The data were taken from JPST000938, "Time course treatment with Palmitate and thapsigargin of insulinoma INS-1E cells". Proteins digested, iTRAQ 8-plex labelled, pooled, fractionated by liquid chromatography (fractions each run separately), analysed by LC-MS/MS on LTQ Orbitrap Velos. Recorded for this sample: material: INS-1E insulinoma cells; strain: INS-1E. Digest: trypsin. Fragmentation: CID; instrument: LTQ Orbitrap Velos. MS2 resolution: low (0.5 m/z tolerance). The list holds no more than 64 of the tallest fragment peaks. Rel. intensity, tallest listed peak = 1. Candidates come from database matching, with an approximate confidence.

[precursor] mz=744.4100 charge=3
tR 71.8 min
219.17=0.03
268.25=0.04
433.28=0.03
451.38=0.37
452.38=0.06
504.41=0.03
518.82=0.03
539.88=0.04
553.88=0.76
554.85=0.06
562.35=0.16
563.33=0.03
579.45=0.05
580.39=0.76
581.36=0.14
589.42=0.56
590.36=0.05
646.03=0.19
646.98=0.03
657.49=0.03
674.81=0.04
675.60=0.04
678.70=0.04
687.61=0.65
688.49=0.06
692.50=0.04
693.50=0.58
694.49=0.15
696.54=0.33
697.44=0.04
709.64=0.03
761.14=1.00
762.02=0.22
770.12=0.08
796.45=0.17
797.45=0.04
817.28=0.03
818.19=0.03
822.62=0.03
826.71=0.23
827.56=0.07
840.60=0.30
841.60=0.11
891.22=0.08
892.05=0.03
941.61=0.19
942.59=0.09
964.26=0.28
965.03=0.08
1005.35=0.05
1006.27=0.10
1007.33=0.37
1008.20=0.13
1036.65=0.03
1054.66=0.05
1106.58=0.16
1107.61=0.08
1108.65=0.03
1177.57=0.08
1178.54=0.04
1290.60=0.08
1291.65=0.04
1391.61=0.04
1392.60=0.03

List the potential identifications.
[iTRAQ8plex]-QM[Oxidation]TDPNVALTFLEK[iTRAQ8plex]
Estimated confidence: almost certain
Lower-ranked matches: none

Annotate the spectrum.
433.28  b1
451.38  y1
452.38  y1 isotope
553.88  b7++
562.35  b2-H2O or y2-H2O
580.39  y2 or b2
589.42  b8++
646.03  b9++
687.61  b10-H2O++
693.50  y3
694.49  y3 isotope
696.54  b10++
709.64  y10-H2O++
761.14  b11-H2O++
770.12  b11++
796.45  b4
797.45  b4 isotope
822.62  y4-H2O
826.71  y12++ or b12++
840.60  y4
841.60  y4 isotope
941.61  y5
942.59  y5 isotope
1007.33  b6
1008.20  b6 isotope
1036.65  y6-H2O
1054.66  y6
1106.58  b7
1107.61  b7 isotope
1177.57  b8
1178.54  b8 isotope
1290.60  b9
1291.65  b9 isotope